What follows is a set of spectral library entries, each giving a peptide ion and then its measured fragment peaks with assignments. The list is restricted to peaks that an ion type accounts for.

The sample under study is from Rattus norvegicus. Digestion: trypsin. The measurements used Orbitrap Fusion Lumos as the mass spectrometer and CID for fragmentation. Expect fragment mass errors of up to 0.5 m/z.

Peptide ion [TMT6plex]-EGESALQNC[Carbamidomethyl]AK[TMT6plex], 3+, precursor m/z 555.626
304.19 12 y3²⁺
361.32 35 y4²⁺
376.24 75 y1
377.19 9 y1 iso1
408.78 51 b6²⁺
425.31 43 y5²⁺
447.28 92 y2
448.28 13 y2 iso1
472.71 13 b7²⁺
481.83 14 y6²⁺
529.89 45 b8²⁺
549.60 14 precursor-H2O³⁺
607.33 29 y3
608.19 5 y3 iso1
609.70 100 b9²⁺
632.28 3 b4
703.37 37 b5 or y4-H2O
721.36 32 y4
722.31 7 y4 iso1
816.39 49 b6
817.38 10 b6 iso1
849.42 5 y5
944.44 26 b7
945.38 8 b7 iso1
1058.55 5 b8
Confidence: high

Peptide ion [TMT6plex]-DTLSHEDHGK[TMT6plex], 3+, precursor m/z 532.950
285.72 30 y3²⁺
317.20 4 a1
343.25 13 y4²⁺
345.21 5 b1
376.25 10 y1
392.17 7 b5²⁺
433.28 36 y2
434.31 4 y2 iso1
456.81 26 b6²⁺
476.47 6 y6²⁺
510.91 12 y7-H2O²⁺
514.17 31 b7²⁺
526.92 100 precursor-H2O³⁺
559.36 4 b3
570.31 23 y3
582.77 17 b8²⁺
626.82 4 y9²⁺
646.34 10 b4
685.30 14 y4
783.43 7 b5
912.48 9 b6
1027.48 12 b7
1028.68 5 b7 iso1
Confidence: high